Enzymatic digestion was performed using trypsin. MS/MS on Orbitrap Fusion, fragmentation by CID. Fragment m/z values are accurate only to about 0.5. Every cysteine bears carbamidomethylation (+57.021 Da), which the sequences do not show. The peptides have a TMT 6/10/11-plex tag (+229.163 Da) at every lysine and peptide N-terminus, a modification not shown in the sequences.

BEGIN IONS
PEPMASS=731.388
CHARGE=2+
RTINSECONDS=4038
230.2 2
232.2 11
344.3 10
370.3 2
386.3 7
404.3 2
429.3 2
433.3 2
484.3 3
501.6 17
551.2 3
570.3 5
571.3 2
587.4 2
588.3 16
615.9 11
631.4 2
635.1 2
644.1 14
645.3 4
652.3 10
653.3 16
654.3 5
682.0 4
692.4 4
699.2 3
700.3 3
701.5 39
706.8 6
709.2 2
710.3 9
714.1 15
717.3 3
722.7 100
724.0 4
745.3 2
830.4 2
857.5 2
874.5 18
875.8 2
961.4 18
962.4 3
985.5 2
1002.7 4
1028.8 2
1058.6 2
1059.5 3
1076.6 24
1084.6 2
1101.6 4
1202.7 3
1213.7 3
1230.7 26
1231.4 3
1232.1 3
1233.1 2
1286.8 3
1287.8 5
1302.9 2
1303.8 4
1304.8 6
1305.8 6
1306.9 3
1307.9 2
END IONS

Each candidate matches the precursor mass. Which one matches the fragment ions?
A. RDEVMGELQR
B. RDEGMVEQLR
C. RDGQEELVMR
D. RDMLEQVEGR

D; RDMLEQVEGR.

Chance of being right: 99%
Peak annotations: 232.2 = y2, 344.3 = y3-NH3, 386.3 = b1, 484.3 = b2-NH3, 570.3 = y5-H2O, 588.3 = y5, 615.9 = b8++, 717.3 = y6, 722.7 = prec-H2O++, 745.3 = b4, 857.5 = b5-NH3, 874.5 = b5, 961.4 = y8, 962.4 = y8 iso1, 1002.7 = b6, 1058.6 = y9-H2O, 1059.5 = y9-NH3, 1076.6 = y9, 1101.6 = b7, 1202.7 = a8, 1213.7 = b8-NH3, 1230.7 = b8, 1287.8 = b9